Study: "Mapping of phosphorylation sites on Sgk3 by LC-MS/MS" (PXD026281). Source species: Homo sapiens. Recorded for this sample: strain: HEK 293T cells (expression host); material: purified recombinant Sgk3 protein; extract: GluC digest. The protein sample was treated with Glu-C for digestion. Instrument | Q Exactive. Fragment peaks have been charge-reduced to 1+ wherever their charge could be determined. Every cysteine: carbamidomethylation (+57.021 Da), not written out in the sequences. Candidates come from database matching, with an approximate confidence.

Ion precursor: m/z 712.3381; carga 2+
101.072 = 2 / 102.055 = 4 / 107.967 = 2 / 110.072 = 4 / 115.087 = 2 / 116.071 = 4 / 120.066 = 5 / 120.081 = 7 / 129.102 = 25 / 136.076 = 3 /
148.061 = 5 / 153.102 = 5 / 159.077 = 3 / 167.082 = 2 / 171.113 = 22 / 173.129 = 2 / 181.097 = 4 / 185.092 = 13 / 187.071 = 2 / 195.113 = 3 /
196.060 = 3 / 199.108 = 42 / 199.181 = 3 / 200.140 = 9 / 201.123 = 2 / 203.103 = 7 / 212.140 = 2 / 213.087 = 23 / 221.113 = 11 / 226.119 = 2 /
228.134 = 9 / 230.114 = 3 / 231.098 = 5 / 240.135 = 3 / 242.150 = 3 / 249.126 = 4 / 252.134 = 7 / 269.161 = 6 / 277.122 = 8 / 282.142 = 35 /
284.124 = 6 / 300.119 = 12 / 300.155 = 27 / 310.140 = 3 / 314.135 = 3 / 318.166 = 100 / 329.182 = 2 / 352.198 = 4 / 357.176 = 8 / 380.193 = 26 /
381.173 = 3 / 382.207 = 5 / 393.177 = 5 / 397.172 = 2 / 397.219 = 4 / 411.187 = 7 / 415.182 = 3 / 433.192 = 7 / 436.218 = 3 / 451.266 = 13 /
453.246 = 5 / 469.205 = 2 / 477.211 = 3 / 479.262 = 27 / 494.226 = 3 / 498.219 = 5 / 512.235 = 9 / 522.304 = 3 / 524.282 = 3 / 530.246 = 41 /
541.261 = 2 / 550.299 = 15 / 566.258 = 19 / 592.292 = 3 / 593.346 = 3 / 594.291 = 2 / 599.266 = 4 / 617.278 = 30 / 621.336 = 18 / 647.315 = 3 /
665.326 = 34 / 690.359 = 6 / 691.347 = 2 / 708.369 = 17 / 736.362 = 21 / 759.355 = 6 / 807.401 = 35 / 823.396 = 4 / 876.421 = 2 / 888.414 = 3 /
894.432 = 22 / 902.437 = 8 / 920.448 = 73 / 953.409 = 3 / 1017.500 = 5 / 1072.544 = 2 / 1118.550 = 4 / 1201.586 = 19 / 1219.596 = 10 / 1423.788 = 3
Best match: ADPPGQVAASPDPTT
Estimated probability: 99%
Monoisotopic mass: 1422.6627 Da; Mass error: -0.7 ppm; Matched intensity: 66%; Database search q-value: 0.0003; From protein: 5-hydroxymethyl-dUMP N-hydrolase (DNPH1, O43598); Species: Homo sapiens; Neutral mass: 1422.662 Da; Stretches of unproven order: A1-D2, G5-Q6
Identified fragments: imm Q = 101.07, y1-18 = 102.06, y1 = 120.07, a2 = 159.08, int. SP-18 = 167.08, int. VA = 171.11, int. PT-18 = 181.10, int. SP = 185.09, b2 = 187.07, int. PP = 195.11, int. PT = 199.11, int. QV-28 = 200.14, y2-18 = 203.10, int. DP = 213.09, y2 = 221.11, int. QV = 228.13, int. AAS = 230.11, int. VAA = 242.15, int. PPG = 252.13, b3 = 284.12, int. SPD = 300.12, y3-18 = 300.16, int. DPP = 310.14, int. DPT = 314.14, y3 = 318.17, int. VAAS = 329.18, int. PPGQ = 380.19, b4 = 381.17, int. PGQV = 382.21, int. SPDP = 397.17, int. PDPT = 411.19, y4-18 = 415.18, y4 = 433.19, int. PGQVA = 453.25, int. PPGQV = 479.26, y5-18 = 512.24, int. PGQVAA = 524.28, y5 = 530.25, int. PPGQVA = 550.30, b6 = 566.26, y6-18 = 599.27, y6 = 617.28, b7-18 = 647.32, b7 = 665.33, a8 = 708.37, b8 = 736.36, y8 = 759.36, b9 = 807.40, b10-18 = 876.42, b10 = 894.43, y13-18 = 1219.60